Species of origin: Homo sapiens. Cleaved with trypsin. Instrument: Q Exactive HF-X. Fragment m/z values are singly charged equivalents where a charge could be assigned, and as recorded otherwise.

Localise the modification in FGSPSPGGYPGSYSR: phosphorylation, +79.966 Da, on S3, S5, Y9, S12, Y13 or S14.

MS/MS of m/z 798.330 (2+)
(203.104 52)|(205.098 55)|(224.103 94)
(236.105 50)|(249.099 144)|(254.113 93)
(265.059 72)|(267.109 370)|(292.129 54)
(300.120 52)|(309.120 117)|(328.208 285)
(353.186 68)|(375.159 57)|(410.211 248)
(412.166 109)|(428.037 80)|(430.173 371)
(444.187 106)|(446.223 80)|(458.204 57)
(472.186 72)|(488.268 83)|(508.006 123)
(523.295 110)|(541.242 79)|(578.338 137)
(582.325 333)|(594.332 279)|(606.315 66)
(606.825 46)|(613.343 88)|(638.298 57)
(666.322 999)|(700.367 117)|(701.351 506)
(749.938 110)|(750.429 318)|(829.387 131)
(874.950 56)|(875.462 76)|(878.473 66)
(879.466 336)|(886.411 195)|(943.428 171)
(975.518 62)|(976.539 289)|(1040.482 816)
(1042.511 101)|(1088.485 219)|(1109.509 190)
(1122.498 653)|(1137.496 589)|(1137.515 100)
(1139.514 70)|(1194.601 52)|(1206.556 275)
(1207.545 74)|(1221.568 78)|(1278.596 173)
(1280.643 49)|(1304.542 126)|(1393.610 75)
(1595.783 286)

b3 at 292.129 and y12 at 1304.542 will fit S5 but will not fit S3. Localization to S5 is in line with y8 at 886.411, y9 at 943.428 and y10 at 1040.482; localization to Y9 is not. What is seen for y6 at 666.322, y8 at 886.411 and y10 at 1040.482 fits S5 and does not fit S12. Result: site S5, FGSPS[Phospho]PGGYPGSYSR.

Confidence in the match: 99%
Assignments:
m/z 205.098: b2
m/z 292.129: b3
m/z 458.204: b5-98
m/z 666.322: y6
m/z 829.387: y7
m/z 886.411: y8
m/z 943.428: y9
m/z 1040.482: y10
m/z 1109.509: y11-98
m/z 1206.556: y12-98
m/z 1304.542: y12